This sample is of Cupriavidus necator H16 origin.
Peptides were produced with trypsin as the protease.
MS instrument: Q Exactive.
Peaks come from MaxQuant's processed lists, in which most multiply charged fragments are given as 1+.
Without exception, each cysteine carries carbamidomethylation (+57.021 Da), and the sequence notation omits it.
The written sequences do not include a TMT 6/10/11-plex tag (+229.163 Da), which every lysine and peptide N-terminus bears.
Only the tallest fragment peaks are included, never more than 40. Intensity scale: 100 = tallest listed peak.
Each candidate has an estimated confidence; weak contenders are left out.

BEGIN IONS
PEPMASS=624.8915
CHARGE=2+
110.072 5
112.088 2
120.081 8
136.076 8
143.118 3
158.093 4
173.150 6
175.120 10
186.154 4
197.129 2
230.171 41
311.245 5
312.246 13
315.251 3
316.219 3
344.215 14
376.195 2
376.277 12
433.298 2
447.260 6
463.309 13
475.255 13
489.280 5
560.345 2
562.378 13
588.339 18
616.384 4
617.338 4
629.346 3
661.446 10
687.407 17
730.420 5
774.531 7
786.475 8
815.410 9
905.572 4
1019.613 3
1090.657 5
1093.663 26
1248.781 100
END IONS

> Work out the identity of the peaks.
376.277 → y1 +K
463.309 → y2 +S
562.378 → y3 +V
661.446 → y4 +V
774.531 → y5 +L
905.572 → y6 +M
344.215 → b1 +N
475.255 → b2 +M
588.339 → b3 +L
687.407 → b4 +V
786.475 → b5 +V
316.219 → a1
447.260 → a2
560.345 → a3
616.384 → p-NH3++
1248.781 → p
230.171 → whole tag

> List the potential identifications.
1) NMLVVSK | 0.99

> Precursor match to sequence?
Expected m/z 624.8911; deviation +0.6 ppm.